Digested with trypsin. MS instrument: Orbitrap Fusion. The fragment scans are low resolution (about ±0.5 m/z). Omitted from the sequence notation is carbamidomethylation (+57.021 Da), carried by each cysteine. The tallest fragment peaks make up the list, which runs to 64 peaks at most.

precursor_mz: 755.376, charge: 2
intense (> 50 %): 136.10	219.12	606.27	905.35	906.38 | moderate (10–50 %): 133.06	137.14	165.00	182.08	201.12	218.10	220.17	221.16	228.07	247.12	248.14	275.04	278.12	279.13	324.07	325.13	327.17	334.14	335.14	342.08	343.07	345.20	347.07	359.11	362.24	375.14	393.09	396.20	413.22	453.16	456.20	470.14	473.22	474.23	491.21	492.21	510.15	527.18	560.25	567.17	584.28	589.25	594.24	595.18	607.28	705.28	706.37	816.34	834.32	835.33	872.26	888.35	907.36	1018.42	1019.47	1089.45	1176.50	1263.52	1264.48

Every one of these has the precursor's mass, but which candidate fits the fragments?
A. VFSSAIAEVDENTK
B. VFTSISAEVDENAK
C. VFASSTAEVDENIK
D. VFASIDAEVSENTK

A, i.e. VFSSAIAEVDENTK. The b and y ions that match come to 17 for A, 5 for B, 5 for C and 6 for D.

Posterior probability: 99%
Annotation: 248.14 y2 +TK, 362.24 y3 +N, 491.21 y4 +E, 606.27 y5 +D, 705.28 y6 +V, 834.32 y7 +E, 905.35 y8 +A, 453.16 y8++, 1018.42 y9 +I, 1089.45 y10 +A, 1176.50 y11 +S, 1263.52 y12 +S, 247.12 b2 +VF, 334.14 b3 +S, 492.21 b5 +SA, 473.22 y4-H2O, 816.34 y7-H2O, 888.35 y8-NH3, 219.12 a2, 393.09 a4, 474.23 b5-H2O or y4-NH3, 589.25 y5-NH3 or y11++, 607.28 y5 13C, 706.37 y6 13C, 1264.48 y12 13C